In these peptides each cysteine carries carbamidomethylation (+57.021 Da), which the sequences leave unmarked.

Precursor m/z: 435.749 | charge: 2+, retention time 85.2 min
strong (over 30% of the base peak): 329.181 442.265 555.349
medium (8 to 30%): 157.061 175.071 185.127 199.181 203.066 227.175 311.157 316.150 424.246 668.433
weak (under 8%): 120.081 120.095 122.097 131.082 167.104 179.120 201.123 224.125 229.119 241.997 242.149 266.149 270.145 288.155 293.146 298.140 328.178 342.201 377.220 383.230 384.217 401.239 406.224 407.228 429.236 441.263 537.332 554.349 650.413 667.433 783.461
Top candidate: SDLLLSGR[Label:13C(6)15N(4)]
Chance of being right: 99%
Molecular formula: C30[13C]6H65N7[15N]4O13
Calculated monoisotopic mass: 869.4846 Da
Explained intensity: 80%
Backbone bonds with an ion: 7 of 7
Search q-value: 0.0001
Source protein: Protein arginine N-methyltransferase 5 (PRMT5, O14744)
Position in protein: 69-76
Protein's organism: Homo sapiens
What each peak is:
m/z 185.127: y1
m/z 242.149: y2
m/z 329.181: y3
m/z 442.265: y4
m/z 555.349: y5
m/z 668.433: y6
m/z 783.461: y7
m/z 203.066: b2
m/z 316.150: b3
m/z 429.236: b4
m/z 383.230: y7-H2O^2
m/z 298.140: b3-H2O
m/z 175.071: a2
m/z 288.155: a3
m/z 401.239: a4
m/z 199.181: LL-CO internal
m/z 201.123: LS internal
m/z 227.175: LL internal
m/z 229.119: DL internal
m/z 342.201: DLL internal

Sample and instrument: The sample was sourced from Homo sapiens. Conditions of this sample: strain: HEK293T; material: cells; extract: FLAG pull-down of PP7-tagged RNA. The digest was prepared with trypsin. These are HCD spectra acquired on Orbitrap Fusion.